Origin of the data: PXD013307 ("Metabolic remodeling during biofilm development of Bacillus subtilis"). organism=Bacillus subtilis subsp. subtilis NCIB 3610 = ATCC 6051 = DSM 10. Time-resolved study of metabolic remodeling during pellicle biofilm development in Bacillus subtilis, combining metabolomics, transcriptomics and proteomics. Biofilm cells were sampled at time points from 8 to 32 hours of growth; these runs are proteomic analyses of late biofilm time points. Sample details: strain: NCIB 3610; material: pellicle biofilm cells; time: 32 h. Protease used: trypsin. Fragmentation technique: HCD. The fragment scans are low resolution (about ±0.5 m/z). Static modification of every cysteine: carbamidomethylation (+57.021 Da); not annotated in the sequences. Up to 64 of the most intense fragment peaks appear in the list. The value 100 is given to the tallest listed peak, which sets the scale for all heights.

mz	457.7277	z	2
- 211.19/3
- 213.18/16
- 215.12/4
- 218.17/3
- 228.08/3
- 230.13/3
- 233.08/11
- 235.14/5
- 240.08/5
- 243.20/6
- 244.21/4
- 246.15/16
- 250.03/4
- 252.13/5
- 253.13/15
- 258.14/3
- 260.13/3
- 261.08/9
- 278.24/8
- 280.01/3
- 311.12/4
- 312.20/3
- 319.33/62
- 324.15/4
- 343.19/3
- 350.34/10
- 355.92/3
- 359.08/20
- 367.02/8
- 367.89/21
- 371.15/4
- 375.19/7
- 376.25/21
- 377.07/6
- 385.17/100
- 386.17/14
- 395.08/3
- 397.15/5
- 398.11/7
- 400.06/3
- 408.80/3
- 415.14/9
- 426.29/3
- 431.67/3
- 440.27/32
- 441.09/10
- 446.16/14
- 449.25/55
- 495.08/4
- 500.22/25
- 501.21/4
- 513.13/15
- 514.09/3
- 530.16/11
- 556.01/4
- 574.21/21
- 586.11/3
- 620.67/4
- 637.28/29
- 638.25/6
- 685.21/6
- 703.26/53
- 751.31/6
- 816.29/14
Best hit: YNHDPLR
How sure: 0.99
Formula: C40H59N13O12
Theoretical neutral mass: 913.4406 Da
Precursor mass error: +0.3 ppm
Intensity explained: 43%
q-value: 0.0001
Taxon: Bacillus subtilis
Order taken from the database: P5-R7
Assignments: 385.17: y3, 319.33: y5^2+, 637.28: y5, 500.22: y4, 376.25: y6^2+, 513.13: b4-NH3, 386.17: y3 M+1, 530.16: b4, 415.14: b3, 261.08: b2-NH3, 398.11: b3-NH3, 638.25: y5 M+1, 751.31: y6, 397.15: b3-H2O, 501.21: y4 M+1, 250.03: a2, 260.13: b2-H2O, 514.09: b4-NH3 M+1